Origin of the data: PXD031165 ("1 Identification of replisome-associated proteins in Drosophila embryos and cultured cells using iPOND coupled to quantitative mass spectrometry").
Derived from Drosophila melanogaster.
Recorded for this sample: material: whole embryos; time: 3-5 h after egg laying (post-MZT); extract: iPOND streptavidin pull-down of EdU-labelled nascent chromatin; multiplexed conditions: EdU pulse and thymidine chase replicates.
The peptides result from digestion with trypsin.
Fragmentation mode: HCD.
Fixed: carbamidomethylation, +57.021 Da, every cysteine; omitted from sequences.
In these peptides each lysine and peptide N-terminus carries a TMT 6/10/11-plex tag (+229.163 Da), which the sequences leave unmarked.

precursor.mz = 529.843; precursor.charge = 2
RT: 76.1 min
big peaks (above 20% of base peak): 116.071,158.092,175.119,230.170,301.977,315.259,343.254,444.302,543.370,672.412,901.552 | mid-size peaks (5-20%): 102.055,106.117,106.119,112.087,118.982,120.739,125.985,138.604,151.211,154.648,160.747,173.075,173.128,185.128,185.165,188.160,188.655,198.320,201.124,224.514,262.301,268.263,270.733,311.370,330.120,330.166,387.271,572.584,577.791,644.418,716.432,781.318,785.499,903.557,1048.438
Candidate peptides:
1. LTVELVR - probable
Elemental formula: C45[13C]4H88N11[15N]O13 | Intensity explained: 55% | Stretches of unproven order: none
Ion assignments: 102.06: imm(E), 112.09: imm(R-NH3), 158.09: y1-NH3+, 175.12: y1+, 230.17: whole tag, 315.26: a1+, 330.17: int. TVE, 343.25: b1+, 387.27: y3+, 444.30: b2+, 543.37: b3+, 644.42: a4+, 672.41: b4+, 716.43: y6+, 785.50: b5+